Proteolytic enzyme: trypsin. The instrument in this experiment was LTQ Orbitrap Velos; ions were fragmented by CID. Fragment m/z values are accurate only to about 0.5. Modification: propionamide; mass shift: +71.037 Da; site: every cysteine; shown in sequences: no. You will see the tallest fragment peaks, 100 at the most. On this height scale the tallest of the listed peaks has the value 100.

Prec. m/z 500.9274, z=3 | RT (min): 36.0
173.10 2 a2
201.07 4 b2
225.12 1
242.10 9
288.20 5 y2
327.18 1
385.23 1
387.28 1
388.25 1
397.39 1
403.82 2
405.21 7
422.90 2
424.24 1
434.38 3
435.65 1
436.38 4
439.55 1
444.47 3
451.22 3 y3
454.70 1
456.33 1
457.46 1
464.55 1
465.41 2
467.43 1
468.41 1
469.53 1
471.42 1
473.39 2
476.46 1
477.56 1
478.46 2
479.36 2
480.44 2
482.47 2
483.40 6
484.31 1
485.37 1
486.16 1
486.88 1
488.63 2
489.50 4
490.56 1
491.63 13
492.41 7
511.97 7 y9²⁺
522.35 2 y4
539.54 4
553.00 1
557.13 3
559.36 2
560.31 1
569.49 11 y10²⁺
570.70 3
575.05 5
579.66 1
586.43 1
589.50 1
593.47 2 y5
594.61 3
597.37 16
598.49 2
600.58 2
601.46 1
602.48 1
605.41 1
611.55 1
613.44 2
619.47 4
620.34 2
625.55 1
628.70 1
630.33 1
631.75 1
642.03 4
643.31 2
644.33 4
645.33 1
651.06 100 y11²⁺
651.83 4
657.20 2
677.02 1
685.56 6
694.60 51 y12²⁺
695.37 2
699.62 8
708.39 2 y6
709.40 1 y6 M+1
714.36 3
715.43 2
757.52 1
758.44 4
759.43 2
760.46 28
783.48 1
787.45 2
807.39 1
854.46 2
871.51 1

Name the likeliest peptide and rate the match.
ISYDSKVDAAYIR (firm)

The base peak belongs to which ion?
At m/z 651.06 the ion is y11²⁺, which denotes the last 11 residues (YDSKVDAAYIR), charge 2+.

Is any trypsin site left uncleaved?
1 (after K6).